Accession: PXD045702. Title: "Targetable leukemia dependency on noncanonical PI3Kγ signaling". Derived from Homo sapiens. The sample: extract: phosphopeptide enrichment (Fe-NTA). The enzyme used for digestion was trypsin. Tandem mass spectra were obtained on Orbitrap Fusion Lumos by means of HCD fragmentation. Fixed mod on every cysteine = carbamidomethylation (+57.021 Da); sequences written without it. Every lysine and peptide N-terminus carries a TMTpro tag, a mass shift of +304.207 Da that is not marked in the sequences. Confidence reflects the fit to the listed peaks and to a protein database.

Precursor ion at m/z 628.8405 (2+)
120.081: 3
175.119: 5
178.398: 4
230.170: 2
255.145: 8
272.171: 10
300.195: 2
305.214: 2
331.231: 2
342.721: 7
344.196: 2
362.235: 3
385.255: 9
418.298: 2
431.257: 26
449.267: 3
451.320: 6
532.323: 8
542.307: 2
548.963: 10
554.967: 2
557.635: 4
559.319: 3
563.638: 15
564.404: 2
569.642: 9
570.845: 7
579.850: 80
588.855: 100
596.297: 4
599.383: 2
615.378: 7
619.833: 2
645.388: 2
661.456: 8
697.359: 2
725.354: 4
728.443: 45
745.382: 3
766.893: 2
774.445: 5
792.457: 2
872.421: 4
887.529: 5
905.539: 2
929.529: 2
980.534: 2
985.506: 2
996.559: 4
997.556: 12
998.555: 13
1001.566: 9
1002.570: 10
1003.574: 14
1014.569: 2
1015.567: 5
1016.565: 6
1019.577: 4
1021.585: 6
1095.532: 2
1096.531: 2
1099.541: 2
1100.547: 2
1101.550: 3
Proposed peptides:
#1 GS[Phospho]PVFLPR (firm)
Molecular formula: C49[13C]7H91N12[15N]2O16P
Mass error: +1.1 ppm
Matched intensity: 42%
Backbone bonds with an ion: 6 of 7
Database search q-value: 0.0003
From protein: Cyclin-dependent kinase 12 (CDK12, Q9NYV4)
Protein positions: 422-429
Measured neutral mass: 1255.666 Da
Residues whose order the peaks leave open: P3-V4
Marked peaks:
* 579.850 = p-H3PO4²⁺
* 728.443 = y6
* 431.257 = b2-H3PO4
* 272.171 = y2
* 385.255 = y3
* 255.145 = y2-NH3
* 532.323 = y4
* 774.445 = b5-H3PO4
* 175.119 = y1
* 887.529 = b6-H3PO4
* 872.421 = b5
* 725.354 = b4
* 362.235 = b1
* 120.081 = F immonium
* 697.359 = a4
* 619.833 = p-H2O²⁺
* 985.506 = b6
* 305.214 = tag ion
* 344.196 = internal PVF